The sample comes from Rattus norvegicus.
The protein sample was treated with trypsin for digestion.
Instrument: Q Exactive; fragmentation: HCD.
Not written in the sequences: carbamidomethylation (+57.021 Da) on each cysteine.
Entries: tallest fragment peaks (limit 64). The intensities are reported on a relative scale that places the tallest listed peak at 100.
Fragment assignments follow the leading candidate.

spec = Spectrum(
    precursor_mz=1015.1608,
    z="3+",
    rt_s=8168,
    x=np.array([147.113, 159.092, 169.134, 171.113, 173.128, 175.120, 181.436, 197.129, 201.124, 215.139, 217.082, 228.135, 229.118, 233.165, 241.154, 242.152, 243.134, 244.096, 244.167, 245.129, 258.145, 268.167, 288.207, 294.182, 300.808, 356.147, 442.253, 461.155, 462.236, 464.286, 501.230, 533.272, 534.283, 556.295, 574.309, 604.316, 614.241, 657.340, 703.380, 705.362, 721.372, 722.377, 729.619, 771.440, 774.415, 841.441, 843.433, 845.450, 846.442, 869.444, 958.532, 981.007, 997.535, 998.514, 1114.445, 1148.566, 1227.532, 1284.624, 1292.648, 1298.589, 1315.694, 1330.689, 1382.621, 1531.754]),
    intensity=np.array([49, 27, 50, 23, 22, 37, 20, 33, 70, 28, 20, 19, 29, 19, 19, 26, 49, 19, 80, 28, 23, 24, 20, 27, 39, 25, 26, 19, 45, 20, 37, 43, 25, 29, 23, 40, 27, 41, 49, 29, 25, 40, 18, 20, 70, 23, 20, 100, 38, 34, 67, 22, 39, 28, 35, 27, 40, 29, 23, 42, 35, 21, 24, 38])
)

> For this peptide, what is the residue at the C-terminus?
K, lysine.

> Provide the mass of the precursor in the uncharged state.
In daltons, 3042.461, from (m/z − 1.00728) × 3.

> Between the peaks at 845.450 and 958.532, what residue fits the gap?
Observed 113.082, residue mass 113.084, matched to leucine or isoleucine (L/I).

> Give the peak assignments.
147.113: y1, 462.236: y3, 533.272: y4, 604.316: y5, 703.380: y6, 774.415: y7, 845.450: y8, 958.532: y9, 1315.694: y12, 1531.754: y14, 171.113: b2, 258.145: b3, 501.230: b5, 1114.445: b10, 1227.532: b11, 1298.589: b12, 242.152: AAV internal, 356.147: EPE internal, 461.155: SEED internal, 159.092: immonium W

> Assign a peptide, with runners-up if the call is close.
AVSNEPEEEELATLSEEDIIAAVAAWEK - 0.99

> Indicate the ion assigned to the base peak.
The ion at m/z 845.450 is y8, corresponding to the last 8 residues (AAVAAWEK), charge 1+.

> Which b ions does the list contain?
b2, b3, b5, b10, b11 and b12.